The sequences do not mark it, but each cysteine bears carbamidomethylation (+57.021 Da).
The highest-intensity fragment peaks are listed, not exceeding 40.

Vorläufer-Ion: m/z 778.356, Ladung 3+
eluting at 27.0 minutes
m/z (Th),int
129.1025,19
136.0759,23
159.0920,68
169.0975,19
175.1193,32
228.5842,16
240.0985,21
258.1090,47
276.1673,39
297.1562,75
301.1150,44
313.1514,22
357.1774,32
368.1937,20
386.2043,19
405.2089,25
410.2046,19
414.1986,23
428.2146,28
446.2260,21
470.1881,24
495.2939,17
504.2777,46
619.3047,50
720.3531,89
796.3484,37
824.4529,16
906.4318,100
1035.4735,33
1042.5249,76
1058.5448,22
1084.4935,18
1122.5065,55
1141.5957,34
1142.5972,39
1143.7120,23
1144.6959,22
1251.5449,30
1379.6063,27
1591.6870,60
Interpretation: SSTVAPAQPDGAESEWTDVETR
Confidence in the match: confident
Mods: none | Intensity explained: 67% | Cleavages seen: 13 of 21 | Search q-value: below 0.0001 | Protein match: Kinesin-like protein KIF23 (KIF23, Q02241) | Protein positions: 911-932 | Residues whose order the peaks leave open: S1-A5, P6-Q8, P9-D10, G11-A12
Identified fragments:
* 159.0920 = immonium W
* 169.0975 = internal AP
* 175.1193 = y(1)
* 258.1090 = b(3)-H2O
* 276.1673 = y(2)
* 297.1562 = internal PAQ
* 357.1774 = b(4)-H2O
* 368.1937 = internal APAQ
* 405.2089 = y(3)
* 428.2146 = b(5)-H2O
* 446.2260 = b(5)
* 470.1881 = internal PDGAE
* 504.2777 = y(4)
* 619.3047 = y(5)
* 720.3531 = y(6)
* 796.3484 = y(14)²⁺
* 906.4318 = y(7)
* 1035.4735 = y(8)
* 1122.5065 = y(9)
* 1251.5449 = y(10)
* 1379.6063 = y(12)
* 1591.6870 = y(14)

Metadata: The sample material stems from Homo sapiens. The study characterises the protein content of stress granules in a neural human cell model carrying wild-type FUS or the ALS-linked FUS P525L mutant. Stress granules induced by arsenite were immunoprecipitated through GFP-tagged G3BP1, with beads-only controls, in triplicate. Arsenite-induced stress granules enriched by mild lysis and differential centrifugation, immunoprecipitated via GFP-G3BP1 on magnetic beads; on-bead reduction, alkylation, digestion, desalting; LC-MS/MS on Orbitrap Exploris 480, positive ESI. Experimental condition: material: stress granule immunoprecipitate; genotype: FUS P525L; treatment: anti-GFP pull-down (GFP-G3BP1); stress: sodium arsenite 0.5 mM. Enzyme used for proteolysis: trypsin. The fragmentation method was HCD, and the measurements were made on Orbitrap Exploris 480.